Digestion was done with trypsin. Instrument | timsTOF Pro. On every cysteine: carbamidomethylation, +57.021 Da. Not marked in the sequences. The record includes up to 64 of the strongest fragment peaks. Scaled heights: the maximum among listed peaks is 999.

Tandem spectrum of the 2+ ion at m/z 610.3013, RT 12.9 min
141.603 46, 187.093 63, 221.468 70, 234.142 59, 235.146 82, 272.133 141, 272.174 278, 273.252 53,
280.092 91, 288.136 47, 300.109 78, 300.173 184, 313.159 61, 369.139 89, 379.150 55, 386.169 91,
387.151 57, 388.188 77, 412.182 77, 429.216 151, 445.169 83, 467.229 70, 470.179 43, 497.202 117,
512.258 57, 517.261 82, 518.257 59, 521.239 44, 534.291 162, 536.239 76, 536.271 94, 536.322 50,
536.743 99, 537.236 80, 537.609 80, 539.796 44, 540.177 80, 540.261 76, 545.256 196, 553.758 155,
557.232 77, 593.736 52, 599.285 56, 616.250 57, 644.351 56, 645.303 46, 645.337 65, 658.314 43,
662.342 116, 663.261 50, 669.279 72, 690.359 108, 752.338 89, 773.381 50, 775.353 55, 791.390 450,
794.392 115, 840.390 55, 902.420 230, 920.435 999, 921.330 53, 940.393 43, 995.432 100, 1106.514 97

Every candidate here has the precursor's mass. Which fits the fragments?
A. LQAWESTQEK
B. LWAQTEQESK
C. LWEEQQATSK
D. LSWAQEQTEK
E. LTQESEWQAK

It's C: LWEEQQATSK. Matched b and y fragment ions: 2 for A, 5 for B, 9 for C, 2 for D and 2 for E.

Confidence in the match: 99%
Interpreted peaks: 234.142 (y2); 272.174 (a2); 300.173 (b2); 369.139 (int(EEQ-H2O)); 386.169 (int(EQQ)); 387.151 (int(EEQ)); 429.216 (b3); 517.261 (y5-NH3); 534.291 (y5); 545.256 (y9-NH3(2+)); 553.758 (y9(2+)); 662.342 (y6); 669.279 (b5-NH3); 773.381 (y7-H2O); 791.390 (y7); 902.420 (y8-H2O); 920.435 (y8); 1106.514 (y9)